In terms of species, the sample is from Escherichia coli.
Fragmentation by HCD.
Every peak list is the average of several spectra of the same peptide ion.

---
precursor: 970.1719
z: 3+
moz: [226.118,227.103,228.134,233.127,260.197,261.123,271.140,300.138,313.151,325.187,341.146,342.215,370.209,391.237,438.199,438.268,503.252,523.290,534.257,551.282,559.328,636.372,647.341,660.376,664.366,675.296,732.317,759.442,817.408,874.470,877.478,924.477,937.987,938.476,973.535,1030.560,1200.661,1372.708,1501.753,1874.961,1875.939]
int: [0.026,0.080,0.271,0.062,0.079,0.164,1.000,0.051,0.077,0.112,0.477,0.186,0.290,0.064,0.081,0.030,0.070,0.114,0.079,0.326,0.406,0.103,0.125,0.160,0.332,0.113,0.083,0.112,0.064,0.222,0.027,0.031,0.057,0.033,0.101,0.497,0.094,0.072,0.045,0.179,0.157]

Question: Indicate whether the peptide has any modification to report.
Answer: Yes, modified as follows: carboxylation on E5.

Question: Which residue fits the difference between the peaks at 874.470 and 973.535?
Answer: The difference is 99.065, which corresponds to valine (V), residue mass 99.068.

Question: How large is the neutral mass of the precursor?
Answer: Subtract 1.00728 from the m/z and multiply the result by 3: 2907.494 Da.

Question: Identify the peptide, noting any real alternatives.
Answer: LNVPE(co2)NPIIPYIEGDGIGVDVTPAMLK, 0.98

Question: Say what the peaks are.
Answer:
  228.134 b2
  260.197 y2
  300.138 PAM internal
  325.187 NPI internal
  391.237 y3
  438.268 NPII internal
  503.252 PYIE internal
  559.328 y5
  660.376 y6
  675.296 PYIEGD internal
  759.442 y7
  874.470 y8
  937.987 y18++
  938.476 y18++ isotope
  973.535 y9
  1030.560 y10
  1200.661 y12
  1372.708 y14
  1501.753 y15
  1874.961 y18
  1875.939 y18 isotope

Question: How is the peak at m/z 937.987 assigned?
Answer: Assignment for m/z 937.987: y18++, i.e. the last 18 residues (PYIEGDGIGVDVTPAMLK), charge 2+.

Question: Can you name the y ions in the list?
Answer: y2, y3, y5, y6, y7, y8, y9, y10, y12, y14, y15 and y18.

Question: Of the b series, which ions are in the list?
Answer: b2.

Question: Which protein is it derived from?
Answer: Isocitrate dehydrogenase [NADP] (icd, P08200), residues 21 to 47.